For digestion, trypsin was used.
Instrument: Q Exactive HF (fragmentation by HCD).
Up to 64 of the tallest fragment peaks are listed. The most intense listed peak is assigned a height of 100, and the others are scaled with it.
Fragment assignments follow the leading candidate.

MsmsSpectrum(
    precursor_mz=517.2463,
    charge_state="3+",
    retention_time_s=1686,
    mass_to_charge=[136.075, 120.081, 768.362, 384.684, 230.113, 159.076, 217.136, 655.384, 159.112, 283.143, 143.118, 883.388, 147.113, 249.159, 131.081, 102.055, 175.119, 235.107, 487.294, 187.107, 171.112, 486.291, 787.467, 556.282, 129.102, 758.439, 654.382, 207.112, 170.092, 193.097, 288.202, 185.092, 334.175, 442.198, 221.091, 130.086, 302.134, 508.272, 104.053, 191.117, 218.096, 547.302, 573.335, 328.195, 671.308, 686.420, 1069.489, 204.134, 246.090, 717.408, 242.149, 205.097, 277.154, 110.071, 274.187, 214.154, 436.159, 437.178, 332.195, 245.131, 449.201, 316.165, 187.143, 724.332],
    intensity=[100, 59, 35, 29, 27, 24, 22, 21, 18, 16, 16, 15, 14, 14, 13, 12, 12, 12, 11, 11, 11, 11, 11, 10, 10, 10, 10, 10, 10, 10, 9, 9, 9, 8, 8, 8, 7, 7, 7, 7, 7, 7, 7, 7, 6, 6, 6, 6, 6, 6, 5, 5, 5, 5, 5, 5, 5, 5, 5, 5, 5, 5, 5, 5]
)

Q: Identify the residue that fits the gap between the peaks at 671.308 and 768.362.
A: The residue mass of proline (P) is 97.053, which matches the gap of 97.054.

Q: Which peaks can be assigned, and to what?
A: 147.113: y1+, 204.134: y2+, 332.195: y3+, 556.282: y5+, 671.308: y6+, 768.362: y7+, 384.684: y7++, 883.388: y8+, 442.198: y8++, 1069.489: y10+, 171.112: b2+, 334.175: b3+, 129.102: y1-H2O+, 130.086: y1-NH3+, 187.107: y2-NH3+, 316.165: b3-H2O+, 143.118: a2+, 193.097: int(GY-CO), 207.112: int(FS-CO), 221.091: int(GY), 235.107: int(FS), 302.134: int(SVD), 437.178: int(PDSH), 449.201: int(FSVD), 110.071: imm. H, 120.081: imm. F, 136.075: imm. Y

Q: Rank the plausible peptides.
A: LGYFSVDPDSHQGK
Assignment confidence: 0.99